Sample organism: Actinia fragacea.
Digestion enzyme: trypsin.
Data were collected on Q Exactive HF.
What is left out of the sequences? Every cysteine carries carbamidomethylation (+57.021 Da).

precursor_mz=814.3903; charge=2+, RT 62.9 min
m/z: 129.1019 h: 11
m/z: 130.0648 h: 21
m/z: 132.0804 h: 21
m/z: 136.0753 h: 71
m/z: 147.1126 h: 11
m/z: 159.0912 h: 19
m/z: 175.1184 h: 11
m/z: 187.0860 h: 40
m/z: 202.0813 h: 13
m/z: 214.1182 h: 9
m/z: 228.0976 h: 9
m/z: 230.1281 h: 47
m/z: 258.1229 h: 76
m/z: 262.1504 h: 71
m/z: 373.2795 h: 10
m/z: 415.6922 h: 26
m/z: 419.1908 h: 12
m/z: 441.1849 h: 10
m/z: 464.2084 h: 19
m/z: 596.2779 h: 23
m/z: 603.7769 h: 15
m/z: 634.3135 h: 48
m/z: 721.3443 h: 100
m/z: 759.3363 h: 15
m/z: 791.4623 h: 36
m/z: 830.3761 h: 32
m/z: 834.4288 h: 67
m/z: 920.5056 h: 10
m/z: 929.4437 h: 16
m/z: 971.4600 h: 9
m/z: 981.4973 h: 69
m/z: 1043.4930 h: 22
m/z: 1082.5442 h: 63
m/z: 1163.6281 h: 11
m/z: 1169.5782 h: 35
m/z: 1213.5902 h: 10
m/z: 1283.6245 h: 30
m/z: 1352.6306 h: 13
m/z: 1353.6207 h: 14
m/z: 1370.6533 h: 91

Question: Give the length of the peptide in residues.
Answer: Residues: 15.

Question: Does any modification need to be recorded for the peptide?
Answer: Nope.

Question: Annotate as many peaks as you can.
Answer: [(175.1184, "y1"), (262.1504, "y2"), (464.2084, "y4"), (634.3135, "y6"), (721.3443, "y7"), (834.4288, "y8"), (981.4973, "y9"), (1082.5442, "y10"), (1169.5782, "y11"), (1283.6245, "y12"), (1370.6533, "y13"), (258.1229, "b2"), (1352.6306, "y13-H2O"), (1353.6207, "y13-NH3"), (441.1849, "b4-H2O"), (230.1281, "a2"), (202.0813, "internal-SN"), (159.0912, "imm W")]

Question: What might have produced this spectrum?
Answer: AWSNSTFLSGLSDSR - 0.99
Another precursor seems to contribute: HTGSNVYAVNYALEEPGTYILK (3+, m/z 813.75): y1 147.1126, y3 373.2795, b6 596.2779, b7 759.3363, y7 791.4623, b8 830.3761, y8 920.5056, b9 929.4437, b10 1043.4930